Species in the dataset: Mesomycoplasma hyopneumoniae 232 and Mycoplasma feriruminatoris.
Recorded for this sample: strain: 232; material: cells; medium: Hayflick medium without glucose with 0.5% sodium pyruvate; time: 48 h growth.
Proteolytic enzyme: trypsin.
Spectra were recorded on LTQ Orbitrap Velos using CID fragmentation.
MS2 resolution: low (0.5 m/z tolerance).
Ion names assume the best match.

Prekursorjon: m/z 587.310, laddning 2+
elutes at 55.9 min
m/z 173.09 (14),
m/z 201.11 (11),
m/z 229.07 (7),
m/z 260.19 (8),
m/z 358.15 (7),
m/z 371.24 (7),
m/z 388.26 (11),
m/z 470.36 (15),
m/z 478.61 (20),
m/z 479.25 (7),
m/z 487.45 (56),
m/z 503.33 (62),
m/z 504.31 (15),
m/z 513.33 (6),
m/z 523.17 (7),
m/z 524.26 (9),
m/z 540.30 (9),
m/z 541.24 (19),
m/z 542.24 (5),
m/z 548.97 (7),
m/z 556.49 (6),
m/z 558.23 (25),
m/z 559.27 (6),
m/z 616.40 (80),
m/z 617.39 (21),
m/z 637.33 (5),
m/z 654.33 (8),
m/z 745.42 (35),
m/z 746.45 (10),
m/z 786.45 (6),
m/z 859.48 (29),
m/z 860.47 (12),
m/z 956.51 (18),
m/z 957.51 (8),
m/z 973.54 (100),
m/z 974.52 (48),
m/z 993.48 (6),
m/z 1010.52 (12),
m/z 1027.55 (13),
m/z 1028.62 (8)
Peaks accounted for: {"y2 +IK": 260.19, "y3 +Q": 388.26, "y4 +D": 503.33, "y5 +L": 616.40, "y6 +E": 745.42, "y7 +N": 859.48, "y8 +N": 973.54, "y8^2+": 487.45, "b2 +SI": 201.11, "b5 +NNE": 558.23, "b7 +LD": 786.45, "b9 +QI": 1027.55, "y3-NH3": 371.24, "y8-NH3": 956.51, "b5-H2O": 540.30, "b5-NH3": 541.24, "b6-NH3": 654.33, "b9-NH3": 1010.52, "a2": 173.09, "y4 isotope": 504.31, "b5-NH3 isotope": 542.24, "b5 isotope": 559.27, "y5 isotope": 617.39, "y6 isotope": 746.45, "y7 isotope": 860.47, "y8-NH3 isotope": 957.51, "y8 isotope": 974.52, "b9 isotope": 1028.62}
Candidates:
- SINNELDQIK, probability 0.99
Modified residues: none; Elemental formula: C49H84N14O19; Theoretical neutral mass: 1172.6037 Da; Intensity explained: 86%; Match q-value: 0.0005; Observed mass: 1172.605 Da